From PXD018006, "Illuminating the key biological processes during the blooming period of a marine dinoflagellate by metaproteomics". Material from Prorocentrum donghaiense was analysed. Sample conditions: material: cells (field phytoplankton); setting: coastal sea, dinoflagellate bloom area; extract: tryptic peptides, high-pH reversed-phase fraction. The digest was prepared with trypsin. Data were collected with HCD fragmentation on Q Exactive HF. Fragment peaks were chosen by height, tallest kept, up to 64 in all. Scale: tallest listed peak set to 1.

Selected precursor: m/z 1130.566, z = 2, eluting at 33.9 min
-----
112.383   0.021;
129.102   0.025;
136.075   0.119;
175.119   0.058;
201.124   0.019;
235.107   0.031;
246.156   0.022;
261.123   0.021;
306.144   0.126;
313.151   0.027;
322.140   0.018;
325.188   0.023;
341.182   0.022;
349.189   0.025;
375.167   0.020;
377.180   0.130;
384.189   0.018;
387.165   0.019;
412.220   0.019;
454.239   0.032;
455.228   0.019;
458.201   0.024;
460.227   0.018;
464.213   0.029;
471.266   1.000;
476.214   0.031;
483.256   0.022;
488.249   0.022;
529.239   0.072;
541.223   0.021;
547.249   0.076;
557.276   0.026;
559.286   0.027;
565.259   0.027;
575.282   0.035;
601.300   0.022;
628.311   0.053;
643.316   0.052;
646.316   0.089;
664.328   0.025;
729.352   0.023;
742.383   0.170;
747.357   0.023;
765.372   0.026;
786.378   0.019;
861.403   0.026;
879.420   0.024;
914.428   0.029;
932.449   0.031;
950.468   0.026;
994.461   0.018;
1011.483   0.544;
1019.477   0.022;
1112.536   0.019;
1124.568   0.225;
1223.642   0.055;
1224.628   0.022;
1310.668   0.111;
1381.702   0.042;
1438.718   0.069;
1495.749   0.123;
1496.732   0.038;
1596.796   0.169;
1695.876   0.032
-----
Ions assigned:
* 175.119 = y_1 +R
* 246.156 = y_2 +A
* 471.266 = y_4 +PQ
* 643.316 = y_6 +GD
* 742.383 = y_7 +V
* 914.428 = y_9 +GD
* 1011.483 = y_10 +P
* 1124.568 = y_11 +L
* 1223.642 = y_12 +V
* 1310.668 = y_13 +S
* 1381.702 = y_14 +A
* 1438.718 = y_15 +G
* 1495.749 = y_16 +G
* 1596.796 = y_17 +T
* 1695.876 = y_18 +V
* 306.144 = b_3 +AAY
* 377.180 = b_4 +A
* 464.213 = b_5 +S
* 565.259 = b_6 +T
* 664.328 = b_7 +V
* 765.372 = b_8 +T
* 879.420 = b_10 +GG
* 454.239 = y_4-NH3
* 994.461 = y_10-NH3
* 547.249 = b_6-H2O
* 646.316 = b_7-H2O
* 747.357 = b_8-H2O
* 861.403 = b_10-H2O
* 932.449 = b_11-H2O
* 1019.477 = b_12-H2O
* 349.189 = a_4
* 201.124 = internal-TV
* 235.107 = internal-AY
* 322.140 = internal-YAS
* 541.223 = internal-PGDVGD
* 136.075 = Imm-Y
Candidate sequences:
  AAYASTVTGGASVLPGDVGDPQAR (very strong)
Calculated monoisotopic mass: 2259.1131 Da; Intensity explained: 83%; Measured neutral mass: 2259.117 Da; Order not fixed by the main ion series: A1-Y3, G16-D17, G19-D20, P21-Q22